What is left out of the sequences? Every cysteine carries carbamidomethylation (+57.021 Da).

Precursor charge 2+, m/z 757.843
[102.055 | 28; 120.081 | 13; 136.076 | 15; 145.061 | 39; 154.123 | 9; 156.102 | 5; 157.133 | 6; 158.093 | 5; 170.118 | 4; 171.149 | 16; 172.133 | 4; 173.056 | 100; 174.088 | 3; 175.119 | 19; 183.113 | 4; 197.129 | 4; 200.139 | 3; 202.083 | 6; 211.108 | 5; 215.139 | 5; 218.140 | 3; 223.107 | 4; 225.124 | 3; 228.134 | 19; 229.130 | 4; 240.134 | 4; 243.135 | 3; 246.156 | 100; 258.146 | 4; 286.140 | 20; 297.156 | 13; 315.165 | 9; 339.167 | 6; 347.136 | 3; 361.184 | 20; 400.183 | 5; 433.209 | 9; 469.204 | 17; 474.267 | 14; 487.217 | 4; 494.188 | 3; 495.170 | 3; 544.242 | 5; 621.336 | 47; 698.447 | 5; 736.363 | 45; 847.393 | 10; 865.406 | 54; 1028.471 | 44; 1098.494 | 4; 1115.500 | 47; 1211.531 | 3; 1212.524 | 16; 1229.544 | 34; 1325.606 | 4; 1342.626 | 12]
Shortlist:
* (carb)-ELNSYEDFLDAR, strong
Chemical formula: C65H95N17O25
Theoretical neutral mass: 1513.6685 Da
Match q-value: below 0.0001
From protein: Leucyl-cystinyl aminopeptidase (Lnpep, Q8C129)
Protein positions: 504-515
Observed mass: 1513.671 Da
Peak identities:
102.06 → E immonium
120.08 → F immonium
136.08 → Y immonium
145.06 → a1
158.09 → y1-NH3
173.06 → b1
174.09 → int NS-CO
175.12 → y1
200.14 → int LN-CO
202.08 → int NS
228.13 → int LN
229.13 → y2-NH3
246.16 → y2
258.15 → a2
286.14 → b2
297.16 → int LNS-H2O
315.17 → int LNS
361.18 → y3
400.18 → b3
433.21 → y7++
469.20 → b4-H2O
474.27 → y4
487.22 → b4
494.19 → int NSYE
495.17 → int SYED
621.34 → y5
736.36 → y6
847.39 → y7-H2O
865.41 → y7
1028.47 → y8
1115.50 → y9
1211.53 → y10-H2O
1212.52 → y10-NH3
1229.54 → y10
1325.61 → y11-NH3
1342.63 → y11

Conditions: Sample origin: Mus musculus. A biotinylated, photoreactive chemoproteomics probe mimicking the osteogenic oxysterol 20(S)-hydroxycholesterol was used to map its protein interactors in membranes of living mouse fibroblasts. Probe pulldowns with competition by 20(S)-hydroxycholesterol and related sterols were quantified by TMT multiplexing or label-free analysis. The enzyme used for digestion was trypsin. Peptides were fragmented with HCD.